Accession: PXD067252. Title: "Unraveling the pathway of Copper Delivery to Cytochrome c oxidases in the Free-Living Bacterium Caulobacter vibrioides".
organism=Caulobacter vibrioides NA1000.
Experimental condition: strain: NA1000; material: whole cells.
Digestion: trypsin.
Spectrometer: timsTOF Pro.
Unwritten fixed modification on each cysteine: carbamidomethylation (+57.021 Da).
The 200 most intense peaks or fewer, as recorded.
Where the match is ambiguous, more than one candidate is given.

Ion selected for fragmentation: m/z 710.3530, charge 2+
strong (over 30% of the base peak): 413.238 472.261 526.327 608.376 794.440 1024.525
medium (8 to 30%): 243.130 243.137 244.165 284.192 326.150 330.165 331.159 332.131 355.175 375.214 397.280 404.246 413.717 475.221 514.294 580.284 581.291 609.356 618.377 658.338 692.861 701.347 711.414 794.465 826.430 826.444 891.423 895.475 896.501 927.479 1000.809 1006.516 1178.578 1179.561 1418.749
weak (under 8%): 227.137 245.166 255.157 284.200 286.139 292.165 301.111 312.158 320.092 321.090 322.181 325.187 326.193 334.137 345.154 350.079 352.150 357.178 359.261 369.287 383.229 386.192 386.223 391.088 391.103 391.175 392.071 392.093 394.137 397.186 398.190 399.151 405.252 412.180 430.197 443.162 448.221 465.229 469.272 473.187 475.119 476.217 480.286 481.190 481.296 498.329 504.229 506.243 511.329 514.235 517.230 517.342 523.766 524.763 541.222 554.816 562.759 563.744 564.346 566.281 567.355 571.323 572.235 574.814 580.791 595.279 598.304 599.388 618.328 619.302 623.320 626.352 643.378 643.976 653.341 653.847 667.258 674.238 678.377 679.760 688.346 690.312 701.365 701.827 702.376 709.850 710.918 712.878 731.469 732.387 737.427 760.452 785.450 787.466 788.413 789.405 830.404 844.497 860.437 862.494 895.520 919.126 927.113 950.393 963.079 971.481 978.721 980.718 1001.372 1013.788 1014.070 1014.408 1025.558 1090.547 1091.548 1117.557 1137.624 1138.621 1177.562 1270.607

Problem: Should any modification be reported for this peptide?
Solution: No, none.

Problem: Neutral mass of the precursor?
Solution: M = (m/z − 1.00728) × 2 = 1418.691 Da.

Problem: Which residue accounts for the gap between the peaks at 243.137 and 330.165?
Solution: The distance between the peaks is 87.028, which fits the residue mass of serine (S), 87.032.

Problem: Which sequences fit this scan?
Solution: LESYTPAWPMPK, probability 0.99

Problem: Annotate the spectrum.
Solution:
y2 +PK	244.165
y3 +M	375.214
y4 +P	472.261
y5 +W	658.338
y7 +PA	826.430
y7(2+)	413.717
y8 +T	927.479
y9 +Y	1090.547
y10 +S	1177.562
b2 +LE	243.137
b3 +S	330.165
y2-NH3	227.137
y10-H2O(2+)	580.284
b3-H2O	312.158
b4-H2O	475.221
precursor-H2O(2+)	701.347
precursor-NH3(2+)	701.827
y2+i	245.166
y10-H2O(2+)+i	580.791
y9+i	1091.548
Probable co-eluting peptide: IGLLETGEPPGPLK/2 at m/z 710.91, with b3 284.200, b4 397.280, y5 511.329, b5 526.327, y6 608.376, y8 794.440, y11 1137.624